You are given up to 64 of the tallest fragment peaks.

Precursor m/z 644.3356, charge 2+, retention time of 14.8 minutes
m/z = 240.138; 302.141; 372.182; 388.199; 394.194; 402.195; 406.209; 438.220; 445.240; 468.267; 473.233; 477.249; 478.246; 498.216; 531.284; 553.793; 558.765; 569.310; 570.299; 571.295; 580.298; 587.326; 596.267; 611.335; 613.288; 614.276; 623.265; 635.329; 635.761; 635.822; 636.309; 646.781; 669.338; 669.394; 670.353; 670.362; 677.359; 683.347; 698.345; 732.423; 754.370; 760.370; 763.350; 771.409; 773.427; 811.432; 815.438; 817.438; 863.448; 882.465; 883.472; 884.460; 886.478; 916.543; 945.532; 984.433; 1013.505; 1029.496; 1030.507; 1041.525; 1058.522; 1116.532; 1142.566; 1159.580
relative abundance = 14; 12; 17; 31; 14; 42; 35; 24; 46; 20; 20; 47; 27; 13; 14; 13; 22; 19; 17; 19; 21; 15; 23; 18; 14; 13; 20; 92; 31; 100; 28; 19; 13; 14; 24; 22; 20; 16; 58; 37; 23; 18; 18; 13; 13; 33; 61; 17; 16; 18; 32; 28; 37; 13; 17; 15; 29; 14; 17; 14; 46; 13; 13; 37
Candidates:
* KTGDAPQIAMQK 99%
Calculated monoisotopic mass: 1286.6653 Da
Error: -6.7 ppm
Matched intensity: 52%
Observed mass: 1286.657 Da
Explained peaks:
388.199 → y3-H2O
402.195 → b4
406.209 → y3
445.240 → a5
473.233 → b5
477.249 → y4
570.299 → b6
571.295 → b11^2+
580.298 → y11^2+
635.329 → prec-H2O^2+
635.822 → prec-NH3^2+
669.338 → int PQIAMQ
670.353 → a7
698.345 → b7
811.432 → b8
815.438 → y7
882.465 → b9
886.478 → y8
1013.505 → b10
1058.522 → y10
1142.566 → y11-NH3
1159.580 → y11

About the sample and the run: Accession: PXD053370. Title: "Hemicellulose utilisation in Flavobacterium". Species of origin: Flavobacterium sp. F52. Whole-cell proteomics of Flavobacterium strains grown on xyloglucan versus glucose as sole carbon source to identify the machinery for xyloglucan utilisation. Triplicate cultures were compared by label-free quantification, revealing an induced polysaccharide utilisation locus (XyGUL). Sample details: strain: DSM2064 (UW101); material: whole cells; medium: minimal A medium with xyloglucan. Proteins were digested with trypsin. Mass spectrometer: Orbitrap Fusion.